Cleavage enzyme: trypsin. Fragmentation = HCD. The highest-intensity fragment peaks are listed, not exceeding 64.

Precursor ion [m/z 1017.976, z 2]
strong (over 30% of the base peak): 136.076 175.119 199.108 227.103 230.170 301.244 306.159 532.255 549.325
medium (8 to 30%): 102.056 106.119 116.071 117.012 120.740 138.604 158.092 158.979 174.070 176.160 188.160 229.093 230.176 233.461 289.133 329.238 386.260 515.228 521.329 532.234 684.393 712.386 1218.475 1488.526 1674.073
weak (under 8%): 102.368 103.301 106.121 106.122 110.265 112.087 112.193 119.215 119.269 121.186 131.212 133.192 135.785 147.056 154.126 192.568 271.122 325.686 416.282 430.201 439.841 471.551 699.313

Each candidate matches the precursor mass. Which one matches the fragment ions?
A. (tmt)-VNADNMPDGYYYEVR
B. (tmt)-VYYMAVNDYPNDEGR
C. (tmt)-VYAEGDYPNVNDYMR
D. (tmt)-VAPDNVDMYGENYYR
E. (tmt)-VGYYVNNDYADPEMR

E fits best.

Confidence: near certain
Peak identities:
* 175.12 = y(1)
* 306.16 = y(2)
* 532.26 = y(4)
* 329.24 = b(1)
* 386.26 = b(2)
* 549.33 = b(3)
* 712.39 = b(4)
* 158.09 = y(1)-NH3
* 289.13 = y(2)-NH3
* 515.23 = y(4)-NH3
* 301.24 = a(1)
* 521.33 = a(3)
* 684.39 = a(4)
* 199.11 = PE-CO internal
* 227.10 = PE internal
* 229.09 = NN internal
* 102.06 = immonium E
* 112.09 = immonium R-NH3
* 136.08 = immonium Y
* 230.17 = whole tag